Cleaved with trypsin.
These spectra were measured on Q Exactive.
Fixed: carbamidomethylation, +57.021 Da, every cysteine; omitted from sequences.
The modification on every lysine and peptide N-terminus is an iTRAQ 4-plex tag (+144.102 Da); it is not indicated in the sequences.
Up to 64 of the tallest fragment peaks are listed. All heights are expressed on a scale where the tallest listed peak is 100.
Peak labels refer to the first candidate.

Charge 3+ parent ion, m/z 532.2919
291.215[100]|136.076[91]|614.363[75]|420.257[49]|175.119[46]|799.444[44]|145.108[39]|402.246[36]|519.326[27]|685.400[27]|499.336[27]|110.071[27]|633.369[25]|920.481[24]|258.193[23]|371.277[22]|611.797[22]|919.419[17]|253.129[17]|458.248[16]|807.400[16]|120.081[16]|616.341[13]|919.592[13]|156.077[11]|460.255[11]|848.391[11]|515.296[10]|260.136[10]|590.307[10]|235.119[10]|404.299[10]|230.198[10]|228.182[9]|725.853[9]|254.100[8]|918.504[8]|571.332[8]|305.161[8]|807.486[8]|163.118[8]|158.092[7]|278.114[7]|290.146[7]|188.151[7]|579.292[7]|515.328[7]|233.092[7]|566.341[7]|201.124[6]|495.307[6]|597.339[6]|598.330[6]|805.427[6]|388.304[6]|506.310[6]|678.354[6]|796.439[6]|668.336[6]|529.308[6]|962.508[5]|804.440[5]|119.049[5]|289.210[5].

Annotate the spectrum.
291.215 → y1
420.257 → y2
519.326 → y3
633.369 → y4
796.439 → y5
258.193 → b1
371.277 → b2
499.336 → b3
614.363 → b4
685.400 → b5
799.444 → b6
962.508 → b7
402.246 → y2-H2O
616.341 → y4-NH3
597.339 → b4-NH3
230.198 → a1
278.114 → int(NY)
136.076 → immonium Y
145.108 → cleaved tag

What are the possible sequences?
- LLQDANYNVEK, 0.99